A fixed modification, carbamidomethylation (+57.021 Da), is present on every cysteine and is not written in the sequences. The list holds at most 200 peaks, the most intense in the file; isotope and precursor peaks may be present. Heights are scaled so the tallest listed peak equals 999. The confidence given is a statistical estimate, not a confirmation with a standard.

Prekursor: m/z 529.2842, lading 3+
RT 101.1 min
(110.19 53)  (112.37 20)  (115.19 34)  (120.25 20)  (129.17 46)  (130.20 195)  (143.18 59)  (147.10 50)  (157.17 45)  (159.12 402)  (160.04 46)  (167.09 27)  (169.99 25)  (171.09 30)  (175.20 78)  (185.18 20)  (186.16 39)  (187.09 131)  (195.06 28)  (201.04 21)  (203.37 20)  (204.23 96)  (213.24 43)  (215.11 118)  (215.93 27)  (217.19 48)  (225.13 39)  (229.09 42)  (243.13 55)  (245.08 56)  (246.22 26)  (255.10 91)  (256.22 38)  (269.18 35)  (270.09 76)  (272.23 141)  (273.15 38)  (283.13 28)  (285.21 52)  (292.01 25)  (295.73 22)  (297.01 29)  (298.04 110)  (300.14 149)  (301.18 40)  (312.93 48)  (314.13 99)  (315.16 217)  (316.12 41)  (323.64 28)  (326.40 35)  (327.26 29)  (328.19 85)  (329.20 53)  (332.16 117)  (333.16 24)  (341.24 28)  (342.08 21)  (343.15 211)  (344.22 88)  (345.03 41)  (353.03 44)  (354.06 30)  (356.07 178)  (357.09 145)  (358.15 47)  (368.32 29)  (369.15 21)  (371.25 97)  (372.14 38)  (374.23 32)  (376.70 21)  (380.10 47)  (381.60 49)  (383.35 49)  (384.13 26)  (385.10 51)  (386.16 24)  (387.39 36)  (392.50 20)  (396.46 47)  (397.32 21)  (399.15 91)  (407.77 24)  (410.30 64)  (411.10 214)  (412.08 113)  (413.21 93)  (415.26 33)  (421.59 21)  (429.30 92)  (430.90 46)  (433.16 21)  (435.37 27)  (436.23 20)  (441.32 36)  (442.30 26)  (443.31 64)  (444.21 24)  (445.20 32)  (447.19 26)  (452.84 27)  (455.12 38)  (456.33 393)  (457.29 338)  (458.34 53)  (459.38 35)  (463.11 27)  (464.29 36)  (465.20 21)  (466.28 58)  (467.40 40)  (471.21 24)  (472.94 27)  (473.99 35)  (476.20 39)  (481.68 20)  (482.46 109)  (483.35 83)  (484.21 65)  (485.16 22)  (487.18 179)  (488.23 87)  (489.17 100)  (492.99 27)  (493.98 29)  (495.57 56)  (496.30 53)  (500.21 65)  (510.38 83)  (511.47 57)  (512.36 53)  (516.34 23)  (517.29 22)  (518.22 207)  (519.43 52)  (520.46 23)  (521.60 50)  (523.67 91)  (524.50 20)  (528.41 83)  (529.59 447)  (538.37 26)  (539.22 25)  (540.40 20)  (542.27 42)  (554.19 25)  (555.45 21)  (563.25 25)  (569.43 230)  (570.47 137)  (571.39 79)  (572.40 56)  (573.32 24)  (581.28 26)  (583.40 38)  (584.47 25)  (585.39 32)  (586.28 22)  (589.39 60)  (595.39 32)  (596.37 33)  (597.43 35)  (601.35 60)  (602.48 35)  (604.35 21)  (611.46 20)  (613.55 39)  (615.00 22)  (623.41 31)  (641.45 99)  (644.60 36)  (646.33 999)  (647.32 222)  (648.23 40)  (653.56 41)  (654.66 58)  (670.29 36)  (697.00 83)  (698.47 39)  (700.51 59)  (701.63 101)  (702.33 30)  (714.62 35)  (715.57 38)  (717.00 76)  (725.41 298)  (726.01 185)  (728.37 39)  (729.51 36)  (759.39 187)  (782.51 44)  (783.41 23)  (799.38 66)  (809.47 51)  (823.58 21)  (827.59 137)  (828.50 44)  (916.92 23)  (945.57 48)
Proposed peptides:
- LEGLVEWLGAWQGK: very high
Modifications: none
Formula: C75H112N18O20
Calculated mass: 1584.8300 Da
Mass error: +0.5 ppm
Matched intensity: 24%
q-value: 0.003
Neutral mass: 1584.831 Da
Peaks accounted for: 646.33 is y(6), 159.12 is imm. W, 647.32 is y(6) iso1, 315.16 is y(3)-NH3, 518.22 is y(4), 759.39 is y(7), 300.14 is b(3), 272.23 is a(3), 187.09 is y(2)-NH3, 215.11 is a(2), 332.16 is y(3), 314.13 is y(3)-H2O, 641.45 is b(6), 204.23 is y(2), 243.13 is b(2), 147.10 is y(1)

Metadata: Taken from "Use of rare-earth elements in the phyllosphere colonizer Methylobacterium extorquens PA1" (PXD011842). Species sampled: Methylorubrum extorquens PA1. Enzyme: trypsin. The instrument was Orbitrap Fusion, and the fragmentation method was HCD. Fragment tolerance: 0.5 m/z.